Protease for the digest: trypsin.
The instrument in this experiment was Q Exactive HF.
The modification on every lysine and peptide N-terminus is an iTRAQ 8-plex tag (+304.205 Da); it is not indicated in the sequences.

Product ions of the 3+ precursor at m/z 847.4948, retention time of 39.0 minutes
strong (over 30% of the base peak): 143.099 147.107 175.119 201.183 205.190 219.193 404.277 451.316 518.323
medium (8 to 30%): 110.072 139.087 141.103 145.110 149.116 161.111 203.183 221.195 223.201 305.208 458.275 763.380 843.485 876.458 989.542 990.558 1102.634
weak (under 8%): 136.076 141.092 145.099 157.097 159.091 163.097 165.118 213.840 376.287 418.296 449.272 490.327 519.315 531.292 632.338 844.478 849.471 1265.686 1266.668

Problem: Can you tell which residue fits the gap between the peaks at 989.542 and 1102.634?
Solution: Observed 113.092, residue mass 113.084, matched to leucine or isoleucine (L/I).

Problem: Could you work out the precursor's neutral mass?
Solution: The neutral mass is 2539.463 Da, from (m/z − 1.00728) × 3.

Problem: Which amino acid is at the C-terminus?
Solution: That is arginine (R).

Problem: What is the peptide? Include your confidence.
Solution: VNPLDKYILLMTLQDR, probability 0.99

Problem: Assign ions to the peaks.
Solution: 175.119 y1, 531.292 y4, 632.338 y5, 763.380 y6, 876.458 y7, 989.542 y8, 1102.634 y9, 1265.686 y10, 404.277 b1, 518.323 b2, 843.485 b5, 376.287 a1, 490.327 a2, 136.076 imm Y

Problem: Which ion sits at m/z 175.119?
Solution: m/z 175.119 = y1; the last residue (R), charge 1+.

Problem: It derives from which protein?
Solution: Malic enzyme (A0A3Q1G3N9), residues 113 to 128.

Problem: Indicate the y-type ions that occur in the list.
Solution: y1, y4, y5, y6, y7, y8, y9 and y10.